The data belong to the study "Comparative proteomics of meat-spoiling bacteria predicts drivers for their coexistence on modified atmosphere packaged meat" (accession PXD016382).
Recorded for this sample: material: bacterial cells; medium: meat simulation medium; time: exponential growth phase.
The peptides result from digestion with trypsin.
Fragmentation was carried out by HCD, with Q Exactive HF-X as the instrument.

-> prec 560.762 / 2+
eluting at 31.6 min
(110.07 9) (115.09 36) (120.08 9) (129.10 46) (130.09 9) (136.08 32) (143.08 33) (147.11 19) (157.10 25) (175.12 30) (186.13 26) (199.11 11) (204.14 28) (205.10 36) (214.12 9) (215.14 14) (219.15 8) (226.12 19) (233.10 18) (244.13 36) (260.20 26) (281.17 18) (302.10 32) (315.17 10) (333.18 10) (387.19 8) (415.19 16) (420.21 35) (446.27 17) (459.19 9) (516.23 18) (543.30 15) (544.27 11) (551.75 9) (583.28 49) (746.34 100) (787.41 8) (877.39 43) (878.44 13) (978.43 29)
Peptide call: AATMYYSEGK (prob. 99%)
Mods: none; Theoretical neutral mass: 1119.4907 Da; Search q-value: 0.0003
Explained peaks: 147.11 = y1, 204.14 = y2, 333.18 = y3, 420.21 = y4, 583.28 = y5, 746.34 = y6, 877.39 = y7, 978.43 = y8, 143.08 = b2, 244.13 = b3, 129.10 = y1-H2O, 130.09 = y1-NH3, 186.13 = y2-H2O, 315.17 = y3-H2O, 516.23 = y9-H2O 2+, 226.12 = b3-H2O, 115.09 = a2, 551.75 = precursor-H2O 2+, 205.10 = TM-CO internal, 233.10 = TM internal, 136.08 = immonium Y